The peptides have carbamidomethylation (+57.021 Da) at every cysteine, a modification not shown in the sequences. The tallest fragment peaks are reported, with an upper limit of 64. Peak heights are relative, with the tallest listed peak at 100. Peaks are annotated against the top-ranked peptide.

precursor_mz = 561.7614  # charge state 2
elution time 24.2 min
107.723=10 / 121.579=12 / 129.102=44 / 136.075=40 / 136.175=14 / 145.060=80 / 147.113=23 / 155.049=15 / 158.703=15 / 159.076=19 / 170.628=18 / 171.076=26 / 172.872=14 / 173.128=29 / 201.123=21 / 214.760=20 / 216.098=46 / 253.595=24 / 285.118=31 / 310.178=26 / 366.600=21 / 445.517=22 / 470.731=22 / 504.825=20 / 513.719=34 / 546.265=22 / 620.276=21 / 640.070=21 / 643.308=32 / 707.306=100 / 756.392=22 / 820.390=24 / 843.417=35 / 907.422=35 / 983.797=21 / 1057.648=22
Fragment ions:
ion	m/z
y1 +K	147.113
y2 +Y	310.178
y4 +YM[Oxidation]	620.276
y5 +S	707.306
y6 +I	820.390
y7 +S	907.422
b2 +SG	145.060
b3 +A	216.098
y1-H2O	129.102
y5-CH4SO	643.308
y6-CH4SO	756.392
b4-H2O	285.118
internal-AS	159.076
internal-SI-CO	173.128
internal-SI	201.123
imm(Y)	136.075
Top candidate: SGASISYM[Oxidation]YK
Certainty: 99%
Modified residues: oxidation on M8; Chemical formula: C49H75N11O17S; Error: +1.7 ppm; Matched intensity: 59%; Backbone bonds with an ion: 7 of 9; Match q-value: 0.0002; Protein match: Hypothetical lipoprotein (Fjoh_4268, A5FBZ6); Species: Flavobacterium johnsoniae

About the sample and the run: The sample is from Flavobacterium johnsoniae UW101. Sample details: strain: UW101; extract: SDS-PAGE gel bands, trypsin digest. The digest was prepared with trypsin. The instrument was Orbitrap Fusion Lumos.